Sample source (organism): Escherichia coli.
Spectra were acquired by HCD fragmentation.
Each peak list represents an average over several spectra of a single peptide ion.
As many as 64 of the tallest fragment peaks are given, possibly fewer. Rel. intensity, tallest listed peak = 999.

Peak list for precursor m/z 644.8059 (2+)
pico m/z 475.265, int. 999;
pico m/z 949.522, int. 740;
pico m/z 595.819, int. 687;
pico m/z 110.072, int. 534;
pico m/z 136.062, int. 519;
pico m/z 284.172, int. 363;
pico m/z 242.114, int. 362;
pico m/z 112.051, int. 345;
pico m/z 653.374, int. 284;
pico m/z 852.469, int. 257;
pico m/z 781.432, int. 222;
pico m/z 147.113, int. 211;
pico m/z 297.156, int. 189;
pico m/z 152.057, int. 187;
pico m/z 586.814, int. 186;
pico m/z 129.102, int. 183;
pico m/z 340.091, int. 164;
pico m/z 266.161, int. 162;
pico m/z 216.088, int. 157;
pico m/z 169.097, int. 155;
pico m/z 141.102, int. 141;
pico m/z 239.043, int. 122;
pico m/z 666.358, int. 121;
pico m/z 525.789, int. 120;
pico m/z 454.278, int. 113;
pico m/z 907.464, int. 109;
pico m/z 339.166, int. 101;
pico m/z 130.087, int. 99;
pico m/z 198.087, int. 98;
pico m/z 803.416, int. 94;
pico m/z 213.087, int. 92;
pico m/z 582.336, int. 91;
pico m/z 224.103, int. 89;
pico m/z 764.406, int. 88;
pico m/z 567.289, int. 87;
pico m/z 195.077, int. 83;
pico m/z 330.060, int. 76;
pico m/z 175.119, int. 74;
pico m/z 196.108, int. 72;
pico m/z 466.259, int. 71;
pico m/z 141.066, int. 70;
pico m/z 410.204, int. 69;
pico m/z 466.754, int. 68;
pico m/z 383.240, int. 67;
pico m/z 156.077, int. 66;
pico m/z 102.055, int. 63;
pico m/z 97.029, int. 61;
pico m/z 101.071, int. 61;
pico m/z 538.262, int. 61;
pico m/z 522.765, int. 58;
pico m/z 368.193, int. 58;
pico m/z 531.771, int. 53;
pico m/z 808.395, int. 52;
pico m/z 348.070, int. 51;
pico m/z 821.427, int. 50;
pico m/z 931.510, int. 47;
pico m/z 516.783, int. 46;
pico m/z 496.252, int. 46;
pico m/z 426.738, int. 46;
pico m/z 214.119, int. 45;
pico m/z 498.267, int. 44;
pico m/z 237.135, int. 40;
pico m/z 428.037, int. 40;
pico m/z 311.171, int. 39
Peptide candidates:
1. S[Phospho]ATPAQAQAVHK: medium, 70%
2. SAT[Phospho]PAQAQAVHK: very low, 30%
Marked peaks, assuming the first: [(101.071, "Q immonium"), (110.072, "H immonium"), (129.102, "y1-H2O"), (130.087, "y1-NH3"), (141.066, "b2-H3PO4"), (141.102, "int PA-CO"), (147.113, "y1"), (169.097, "int PA"), (237.135, "int VH"), (239.043, "b2"), (242.114, "b3-H3PO4"), (266.161, "y2-H2O"), (284.172, "y2"), (297.156, "int PAQ"), (339.166, "b4-H3PO4"), (340.091, "b3"), (368.193, "int PAQA"), (383.240, "y3"), (410.204, "b5-H3PO4"), (426.738, "y8++"), (454.278, "y4"), (466.754, "y9-NH3++"), (475.265, "y9++"), (496.252, "int PAQAQ"), (516.783, "y10-H2O++"), (522.765, "b11-H3PO4++"), (525.789, "y10++"), (538.262, "b6-H3PO4"), (567.289, "int PAQAQA"), (582.336, "y5"), (595.819, "parent-H3PO4++"), (653.374, "y6"), (764.406, "y7-NH3"), (781.432, "y7"), (808.395, "b9-H3PO4"), (852.469, "y8"), (907.464, "b10-H3PO4"), (949.522, "y9")]